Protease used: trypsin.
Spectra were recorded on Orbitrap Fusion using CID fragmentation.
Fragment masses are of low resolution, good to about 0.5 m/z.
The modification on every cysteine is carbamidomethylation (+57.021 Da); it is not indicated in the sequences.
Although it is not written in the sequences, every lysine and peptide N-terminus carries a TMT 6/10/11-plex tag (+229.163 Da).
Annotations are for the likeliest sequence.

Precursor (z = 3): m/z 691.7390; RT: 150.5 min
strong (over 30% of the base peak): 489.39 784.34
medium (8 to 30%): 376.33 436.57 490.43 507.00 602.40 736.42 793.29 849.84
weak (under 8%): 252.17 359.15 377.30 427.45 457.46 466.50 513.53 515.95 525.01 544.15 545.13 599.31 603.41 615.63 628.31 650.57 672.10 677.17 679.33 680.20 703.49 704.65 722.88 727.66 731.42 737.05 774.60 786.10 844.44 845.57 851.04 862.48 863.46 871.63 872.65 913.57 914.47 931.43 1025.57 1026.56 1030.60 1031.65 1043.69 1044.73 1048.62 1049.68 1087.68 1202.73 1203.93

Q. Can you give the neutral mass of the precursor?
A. Using (m/z − 1.00728) × 3, the mass is 2072.195 Da.

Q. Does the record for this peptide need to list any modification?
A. No modifications to list.

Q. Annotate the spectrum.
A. y1 376.33, y1+i 377.30, y6^2 436.57, y2 489.39, y2+i 490.43, b7-18^2 507.00, y8-18^2 513.53, b7^2 515.95, y3 602.40, y3+i 603.41, y10^2 615.63, b10^2 650.57, y4 703.49, y4+i 704.65, b12^2 736.42, b13-18^2 784.34, b13^2 793.29, b5 844.44, b5+i 845.57, b14^2 849.84, y6 871.63, y6+i 872.65, b7 1030.60, y8 1043.69, y8+i 1044.73, b9 1202.73

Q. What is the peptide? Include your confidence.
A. SIDWLSVGDPATIIK (confident, 99%)

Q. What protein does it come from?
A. Transmembrane 9 superfamily member (PAPYR_7008, A0ABQ8UI02), residues 202 to 216.

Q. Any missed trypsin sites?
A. No missed sites.